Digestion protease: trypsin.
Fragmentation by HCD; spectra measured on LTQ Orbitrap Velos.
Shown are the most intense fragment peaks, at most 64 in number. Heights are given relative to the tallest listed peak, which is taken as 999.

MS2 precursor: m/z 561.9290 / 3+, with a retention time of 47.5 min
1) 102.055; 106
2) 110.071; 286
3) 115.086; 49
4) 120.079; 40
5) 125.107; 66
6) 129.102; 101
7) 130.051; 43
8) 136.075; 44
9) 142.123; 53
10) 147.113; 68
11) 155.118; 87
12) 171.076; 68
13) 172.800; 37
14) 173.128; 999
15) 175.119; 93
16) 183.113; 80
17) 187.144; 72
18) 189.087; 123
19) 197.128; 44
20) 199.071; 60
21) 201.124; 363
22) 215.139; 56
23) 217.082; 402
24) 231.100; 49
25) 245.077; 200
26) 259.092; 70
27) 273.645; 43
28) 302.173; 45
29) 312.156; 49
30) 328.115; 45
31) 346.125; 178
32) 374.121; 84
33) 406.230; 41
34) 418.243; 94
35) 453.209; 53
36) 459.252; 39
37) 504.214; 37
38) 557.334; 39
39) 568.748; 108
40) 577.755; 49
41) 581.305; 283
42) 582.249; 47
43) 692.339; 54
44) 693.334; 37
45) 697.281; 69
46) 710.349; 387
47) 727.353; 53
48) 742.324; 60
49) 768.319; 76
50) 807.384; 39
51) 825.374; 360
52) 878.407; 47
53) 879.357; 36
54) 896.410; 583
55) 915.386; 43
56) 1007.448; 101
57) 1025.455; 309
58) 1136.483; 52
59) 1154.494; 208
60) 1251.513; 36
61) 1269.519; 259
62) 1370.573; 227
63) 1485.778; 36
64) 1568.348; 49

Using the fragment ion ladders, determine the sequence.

The precursor, m/z 561.9290 with charge state 3+, has neutral mass 1682.765 Da.

Take water plus a proton (19.018) as the start and read the y series from the C-terminus:
y1 147.113: +128.095 = K
y3 418.243: +271.130 = a gap, perhaps D + R
y4 581.305: +163.062 = Y
y5 710.349: +129.044 = E
y6 825.374: +115.025 = D
y7 896.410: +71.036 = A
y8 1025.455: +129.045 = E
y9 1154.494: +129.039 = E
y10 1269.519: +115.025 = D
y11 1370.573: +101.054 = T
Difference between MH+ and the last y ion: 313.20 = an unread stretch

Reading, N- to C-terminus: [313.20 Da]TDEEADEY[271.130 Da]K (unresolved stretches are given as masses).

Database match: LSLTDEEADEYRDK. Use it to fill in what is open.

Gap 313.20 -> LSL (313.200)
Gap 271.130 -> RD (271.128)
Total: 1682.764 Da calculated, 1682.765 Da from the precursor.

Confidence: 99%
Annotation: 102.055 -> E immonium, 129.102 -> y1-H2O, 136.075 -> Y immonium, 147.113 -> y1, 173.128 -> a2, 183.113 -> b2-H2O, 187.144 -> int(LT-CO), 189.087 -> int(TD-CO), 197.128 -> int(LT-H2O), 199.071 -> int(TD-H2O), 201.124 -> b2, 215.139 -> int(LT), 217.082 -> int(TD), 245.077 -> int(DE), 259.092 -> int(EE), 302.173 -> int(SLT), 328.115 -> int(TDE-H2O), 346.125 -> int(TDE), 374.121 -> int(DEE), 418.243 -> y3, 568.748 -> y9-H2O(2+), 577.755 -> y9(2+), 581.305 -> y4, 692.339 -> y5-H2O, 710.349 -> y5, 742.324 -> y12(2+), 825.374 -> y6, 878.407 -> y7-H2O, 896.410 -> y7, 1007.448 -> y8-H2O, 1025.455 -> y8, 1136.483 -> y9-H2O, 1154.494 -> y9, 1251.513 -> y10-H2O, 1269.519 -> y10, 1370.573 -> y11